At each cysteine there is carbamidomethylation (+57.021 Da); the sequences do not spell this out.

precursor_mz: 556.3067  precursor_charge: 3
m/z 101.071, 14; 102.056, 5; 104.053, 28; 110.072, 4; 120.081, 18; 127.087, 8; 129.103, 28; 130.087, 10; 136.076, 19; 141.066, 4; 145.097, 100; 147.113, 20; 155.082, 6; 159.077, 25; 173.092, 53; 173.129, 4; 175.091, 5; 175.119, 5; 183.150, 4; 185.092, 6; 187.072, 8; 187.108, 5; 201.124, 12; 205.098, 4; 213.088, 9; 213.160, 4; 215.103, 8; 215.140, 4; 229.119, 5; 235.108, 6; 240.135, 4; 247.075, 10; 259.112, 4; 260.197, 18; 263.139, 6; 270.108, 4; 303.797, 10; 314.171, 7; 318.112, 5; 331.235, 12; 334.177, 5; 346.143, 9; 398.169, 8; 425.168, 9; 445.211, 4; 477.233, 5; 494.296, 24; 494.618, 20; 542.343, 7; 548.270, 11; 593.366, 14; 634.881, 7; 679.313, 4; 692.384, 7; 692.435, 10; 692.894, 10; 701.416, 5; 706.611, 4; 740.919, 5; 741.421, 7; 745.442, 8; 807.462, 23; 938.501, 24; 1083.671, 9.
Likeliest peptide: DAPDGQPLKDLISGLK - fairly high
Theoretical neutral mass: 1665.8938 Da
Precursor error: +2.7 ppm
Intensity explained: 23%
Backbone bonds with an ion: 7 of 15
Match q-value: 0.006
Peak identities:
101.071 Q immonium
129.103 y1-H2O
130.087 y1-NH3
147.113 y1
159.077 a2
187.072 b2
260.197 y2
542.343 y10^2
634.881 y12^2
692.384 y13^2
740.919 y14^2
741.421 y14^2 13C
745.442 y7
1083.671 y10

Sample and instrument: Organism: Actinia fragacea. Sample conditions: extract: SDT buffer protein extract, trypsin digest. Cleavage enzyme: trypsin. Mass spectrometer Q Exactive HF, fragmentation HCD.